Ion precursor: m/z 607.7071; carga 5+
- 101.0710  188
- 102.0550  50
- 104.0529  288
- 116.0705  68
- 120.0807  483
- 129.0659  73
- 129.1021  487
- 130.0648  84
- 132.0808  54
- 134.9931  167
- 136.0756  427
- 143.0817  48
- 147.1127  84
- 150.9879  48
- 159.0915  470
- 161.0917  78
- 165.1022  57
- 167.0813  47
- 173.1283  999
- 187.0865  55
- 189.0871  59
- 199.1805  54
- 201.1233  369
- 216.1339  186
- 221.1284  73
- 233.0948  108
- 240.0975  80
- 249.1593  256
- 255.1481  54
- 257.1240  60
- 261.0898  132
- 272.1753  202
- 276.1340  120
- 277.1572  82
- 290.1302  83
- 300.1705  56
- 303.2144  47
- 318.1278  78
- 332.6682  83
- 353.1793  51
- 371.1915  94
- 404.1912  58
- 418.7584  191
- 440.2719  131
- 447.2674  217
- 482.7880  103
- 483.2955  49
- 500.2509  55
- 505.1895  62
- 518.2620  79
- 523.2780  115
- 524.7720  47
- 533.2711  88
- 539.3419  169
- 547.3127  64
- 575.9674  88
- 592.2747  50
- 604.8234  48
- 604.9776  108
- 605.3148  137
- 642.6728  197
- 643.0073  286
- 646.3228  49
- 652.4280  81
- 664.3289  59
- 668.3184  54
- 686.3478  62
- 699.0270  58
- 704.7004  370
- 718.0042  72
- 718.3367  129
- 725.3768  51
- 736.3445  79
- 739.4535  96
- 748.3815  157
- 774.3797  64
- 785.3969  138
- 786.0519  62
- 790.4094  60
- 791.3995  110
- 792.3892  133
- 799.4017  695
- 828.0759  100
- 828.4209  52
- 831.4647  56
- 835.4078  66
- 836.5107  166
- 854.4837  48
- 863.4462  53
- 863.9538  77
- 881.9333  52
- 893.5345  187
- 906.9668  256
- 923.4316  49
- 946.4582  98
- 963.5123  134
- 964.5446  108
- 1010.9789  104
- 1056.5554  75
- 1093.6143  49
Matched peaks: a2 (173.1283); y14^2 (799.4017); y1-H2O (129.1021); imm. F (120.0807); imm. W (159.0915); imm. Y (136.0756); y18^3 (704.7004); b2 (201.1233); imm. M (104.0529); y17^3 M+1 (643.0073); y16^2 (906.9668); y8^2 (447.2674); int. WI-CO (272.1753); y17^3 (642.6728); y7^2 (418.7584); imm. Q (101.0710); y8 (893.5345); int. SK (216.1339); y4 (539.3419); y7 (836.5107); y19^3 (748.3815); y16^3 M+1 (605.3148); y17^2 (963.5123); b7 (792.3892); y3 (440.2719); int. FQ (276.1340); y16^3 (604.9776); y9^2 (482.7880); y6 (739.4535); b4-H2O (371.1915); y14^3 (533.2711); y15^3 (575.9674); y1 (147.1127); int. MW-CO (290.1302); y5 (652.4280); b5-H2O (518.2620); int. ST-CO (161.0917); int. MW (318.1278); y15^2 M+1 (863.9538); y18^2 (1056.5554); int. AG (129.0659); b7-H2O (774.3797); y10^2 (547.3127); y12^2 (686.3478); int. PEYD (505.1895); int. QQ (257.1240); int. ST (189.0871); b6 (664.3289); int. FQQ (404.1912); int. WI (300.1705); y15^2 (863.4462); imm. E (102.0550); b6-H2O (646.3228); y10 (1093.6143); b8 (923.4316); y11^2 (604.8234); y2 (303.2144)
Match: SLSTFQQMWISKPEYDEAGPSIVHRK
Assignment confidence: very high
Not ruled out: nothing close
Modified residues: none | Chemical formula: C136H208N36O41S | Calculated mass: 3033.5018 Da | Matched intensity: 74% | From protein: Actin, gamma-enteric smooth muscle (ACTG2, P63267) | Position in protein: 349-374 | Organism: Homo sapiens | Order taken from the database: S1-L2, S3-Q6, P13-E14

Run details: The biological source of the sample is Homo sapiens. Sample conditions: run type: fraction series; material: ureter tissue; clinical group: healthy; extract: whole tissue protein extract, OFFGel isoelectric focusing prefractionation, tryptic digest; method: Q Exactive, 120 min reversed-phase gradient, DDA; fraction: OFFGel fraction 8. Note that fragmentation was by HCD.